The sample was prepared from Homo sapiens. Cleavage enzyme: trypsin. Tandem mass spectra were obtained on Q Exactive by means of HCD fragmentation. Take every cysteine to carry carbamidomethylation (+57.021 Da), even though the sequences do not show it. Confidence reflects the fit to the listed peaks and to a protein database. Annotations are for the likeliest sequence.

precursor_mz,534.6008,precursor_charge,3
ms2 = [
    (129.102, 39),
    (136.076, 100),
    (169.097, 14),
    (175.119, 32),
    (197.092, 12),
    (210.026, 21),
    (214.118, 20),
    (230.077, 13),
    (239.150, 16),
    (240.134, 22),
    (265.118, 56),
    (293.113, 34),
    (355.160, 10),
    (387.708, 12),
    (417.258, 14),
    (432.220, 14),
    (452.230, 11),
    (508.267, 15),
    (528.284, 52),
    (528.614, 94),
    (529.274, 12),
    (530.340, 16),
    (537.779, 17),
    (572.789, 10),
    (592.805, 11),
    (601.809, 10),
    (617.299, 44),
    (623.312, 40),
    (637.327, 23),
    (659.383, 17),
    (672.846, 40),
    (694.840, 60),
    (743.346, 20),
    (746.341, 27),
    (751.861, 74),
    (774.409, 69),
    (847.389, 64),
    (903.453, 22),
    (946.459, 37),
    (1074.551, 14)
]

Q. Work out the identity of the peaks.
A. 751.861 y13(2+); 847.389 y7; 694.840 y12(2+); 617.299 y5; 946.459 y8; 175.119 y1; 746.341 y6; 637.327 y11(2+); 214.118 b2; 743.346 y13-NH3(2+); 537.779 y9(2+); 1074.551 y9; 432.220 y3; 230.077 int. ND; 197.092 b2-NH3; 592.805 y10-H2O(2+); 601.809 y10(2+)

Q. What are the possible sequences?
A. VNDAQKVTEGQQER - 0.99

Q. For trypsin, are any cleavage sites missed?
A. The number of missed sites is 1: after K6.

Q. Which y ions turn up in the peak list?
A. y1, y3, y5, y6, y7, y8, y9, y10, y11, y12 and y13.